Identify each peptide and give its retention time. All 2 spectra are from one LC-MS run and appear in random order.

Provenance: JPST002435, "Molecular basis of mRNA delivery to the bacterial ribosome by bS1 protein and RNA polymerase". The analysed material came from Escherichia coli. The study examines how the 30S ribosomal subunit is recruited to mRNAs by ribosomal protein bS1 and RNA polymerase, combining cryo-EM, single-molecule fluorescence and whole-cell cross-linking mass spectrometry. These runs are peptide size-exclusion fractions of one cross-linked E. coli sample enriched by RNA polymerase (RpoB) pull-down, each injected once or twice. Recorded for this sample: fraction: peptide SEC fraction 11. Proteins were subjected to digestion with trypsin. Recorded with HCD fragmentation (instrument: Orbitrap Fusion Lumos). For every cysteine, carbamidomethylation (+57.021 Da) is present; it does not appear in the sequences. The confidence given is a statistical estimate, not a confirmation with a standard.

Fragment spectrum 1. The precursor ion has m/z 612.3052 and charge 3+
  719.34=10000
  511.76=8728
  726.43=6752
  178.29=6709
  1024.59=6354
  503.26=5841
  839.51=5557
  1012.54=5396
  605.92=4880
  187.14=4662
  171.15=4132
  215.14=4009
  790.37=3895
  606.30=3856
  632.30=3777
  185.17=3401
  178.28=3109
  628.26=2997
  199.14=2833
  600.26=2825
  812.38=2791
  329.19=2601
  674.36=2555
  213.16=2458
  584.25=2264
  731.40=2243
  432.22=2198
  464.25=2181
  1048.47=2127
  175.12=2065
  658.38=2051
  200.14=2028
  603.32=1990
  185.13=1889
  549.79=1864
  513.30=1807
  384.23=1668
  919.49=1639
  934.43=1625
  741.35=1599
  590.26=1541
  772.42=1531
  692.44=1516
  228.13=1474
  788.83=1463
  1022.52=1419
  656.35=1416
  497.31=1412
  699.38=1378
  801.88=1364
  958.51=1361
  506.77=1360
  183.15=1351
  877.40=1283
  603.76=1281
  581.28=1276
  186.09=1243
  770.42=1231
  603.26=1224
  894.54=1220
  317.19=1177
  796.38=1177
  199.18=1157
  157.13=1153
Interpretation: TLMNTIINGSASEADAAR [almost certain, 99%]
Labelled peaks:
175.12  y1
317.19  y3
432.22  y4
503.26  y5
632.30  y6
719.34  y7
790.37  y8
877.40  y9
934.43  y10
1048.47  y11
581.28  y12²⁺
215.14  b2
674.36  b6
958.51  b9
801.88  y16-H2O²⁺
656.35  b6-H2O
770.42  b7-NH3
187.14  a2
606.30  parent-H2O³⁺
Eluted at 68.4 min

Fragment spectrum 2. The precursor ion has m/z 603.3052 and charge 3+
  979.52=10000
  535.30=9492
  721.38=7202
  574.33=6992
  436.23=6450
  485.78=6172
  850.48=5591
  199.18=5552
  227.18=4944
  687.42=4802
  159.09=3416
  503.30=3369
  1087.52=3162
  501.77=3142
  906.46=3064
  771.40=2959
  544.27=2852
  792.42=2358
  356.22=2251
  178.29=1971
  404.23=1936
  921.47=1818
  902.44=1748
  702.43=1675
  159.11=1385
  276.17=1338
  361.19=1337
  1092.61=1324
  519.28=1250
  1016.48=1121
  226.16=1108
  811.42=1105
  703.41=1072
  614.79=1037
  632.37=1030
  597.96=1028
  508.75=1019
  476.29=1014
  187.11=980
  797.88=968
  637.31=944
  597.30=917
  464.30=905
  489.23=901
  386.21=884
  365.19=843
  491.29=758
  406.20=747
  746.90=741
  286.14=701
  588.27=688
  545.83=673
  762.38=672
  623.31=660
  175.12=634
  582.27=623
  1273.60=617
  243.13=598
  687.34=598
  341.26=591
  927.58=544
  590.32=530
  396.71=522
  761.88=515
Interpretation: KIVSDGNGMNAWVAW(+3.99)R [highly likely, 90%]
Labelled peaks:
175.12  y1
365.19  y2
436.23  y3
535.30  y4
721.38  y5
361.19  y5²⁺
792.42  y6
396.71  y6²⁺
906.46  y7
341.26  b3
771.40  b8
386.21  b8²⁺
902.44  b9
1016.48  b10
508.75  b10²⁺
1087.52  b11
544.27  b11²⁺
1273.60  b12
637.31  b12²⁺
597.30  parent-H2O³⁺
159.09  imm W
Eluted at 63.5 min